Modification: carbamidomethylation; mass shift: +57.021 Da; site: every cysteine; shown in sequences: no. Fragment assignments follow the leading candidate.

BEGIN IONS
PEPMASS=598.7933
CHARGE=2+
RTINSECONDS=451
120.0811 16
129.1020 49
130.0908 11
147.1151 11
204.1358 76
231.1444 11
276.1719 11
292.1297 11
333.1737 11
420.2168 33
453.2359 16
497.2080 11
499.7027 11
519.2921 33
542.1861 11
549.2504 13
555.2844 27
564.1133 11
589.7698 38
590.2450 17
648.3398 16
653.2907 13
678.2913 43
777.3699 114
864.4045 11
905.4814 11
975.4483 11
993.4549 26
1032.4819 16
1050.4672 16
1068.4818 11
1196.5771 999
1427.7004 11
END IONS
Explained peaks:
147.1151 → y1 +K
204.1358 → y2 +G
333.1737 → y3 +E
549.2504 → y5 +ES
678.2913 → y6 +E
453.2359 → y8 2+ +KV
555.2844 → y10 2+ +GF
292.1297 → b3 +SGF
420.2168 → b4 +K
519.2921 → b5 +V
648.3398 → b6 +E
777.3699 → b7 +E
864.4045 → b8 +S
993.4549 → b9 +E
1050.4672 → b10 +G
129.1020 → y1-H2O
975.4483 → b9-H2O
1032.4819 → b10-H2O
1196.5771 → prec
120.0811 → immonium F
First choice: SGFKVEESEGK
Conf.: 99%
Mods: none; Molecular formula: C51H81N13O20; Calculated monoisotopic mass: 1195.5721 Da; Mass error: -0.0 ppm; Bond coverage: 9 of 10; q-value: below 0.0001; Measured neutral mass: 1195.572 Da; Order not fixed by the main ion series: G2-F3

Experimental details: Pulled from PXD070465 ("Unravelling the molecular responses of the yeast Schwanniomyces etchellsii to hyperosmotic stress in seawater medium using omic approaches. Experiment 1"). Sample details: organism: Schwanniomyces etchellsii; strain: CECT 11406; material: yeast cells. Protease: trypsin. Source instrument: TripleTOF 6600+.